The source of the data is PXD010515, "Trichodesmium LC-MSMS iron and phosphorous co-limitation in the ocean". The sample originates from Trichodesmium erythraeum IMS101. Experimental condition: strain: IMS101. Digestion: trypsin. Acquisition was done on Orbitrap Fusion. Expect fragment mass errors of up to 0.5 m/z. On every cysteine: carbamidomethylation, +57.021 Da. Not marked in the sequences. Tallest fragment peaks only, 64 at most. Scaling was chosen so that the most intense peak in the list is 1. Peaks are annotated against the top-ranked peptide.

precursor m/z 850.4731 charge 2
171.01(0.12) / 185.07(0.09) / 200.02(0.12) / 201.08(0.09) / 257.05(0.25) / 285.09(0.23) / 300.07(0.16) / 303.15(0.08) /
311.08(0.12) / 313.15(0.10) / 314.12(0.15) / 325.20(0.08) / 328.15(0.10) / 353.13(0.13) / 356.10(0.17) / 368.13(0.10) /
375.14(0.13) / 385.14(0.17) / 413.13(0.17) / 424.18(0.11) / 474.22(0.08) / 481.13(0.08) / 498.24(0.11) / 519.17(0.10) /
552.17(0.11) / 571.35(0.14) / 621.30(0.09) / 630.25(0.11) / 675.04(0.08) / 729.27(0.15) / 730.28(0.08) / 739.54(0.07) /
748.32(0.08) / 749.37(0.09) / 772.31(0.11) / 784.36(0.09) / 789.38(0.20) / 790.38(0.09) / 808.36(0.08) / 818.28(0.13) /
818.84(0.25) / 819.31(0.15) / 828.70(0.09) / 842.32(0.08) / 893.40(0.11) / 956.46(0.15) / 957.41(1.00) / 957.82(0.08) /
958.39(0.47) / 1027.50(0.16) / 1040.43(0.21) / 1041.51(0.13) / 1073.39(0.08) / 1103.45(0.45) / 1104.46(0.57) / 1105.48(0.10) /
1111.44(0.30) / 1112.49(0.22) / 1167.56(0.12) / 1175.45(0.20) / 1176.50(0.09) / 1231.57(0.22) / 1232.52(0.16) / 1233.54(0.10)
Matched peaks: [(375.14, "y3"), (474.22, "y4"), (621.30, "y5"), (749.37, "y6"), (893.40, "y8"), (1103.45, "y10"), (1231.57, "y12"), (772.31, "y15++"), (285.09, "b3"), (356.10, "b4"), (257.05, "a3"), (328.15, "a4"), (498.24, "a6"), (789.38, "b9-H2O or y7-NH3"), (1232.52, "y12 iso1")]
Best candidate: VGQALGAPLSGQFVLDK, 0.99
Bonds covered: 10 of 16
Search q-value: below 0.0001
Protein's organism: Trichodesmium erythraeum
Stretches of unproven order: V1-G2, G6-A7, P8-L9, S10-G11, L15-K17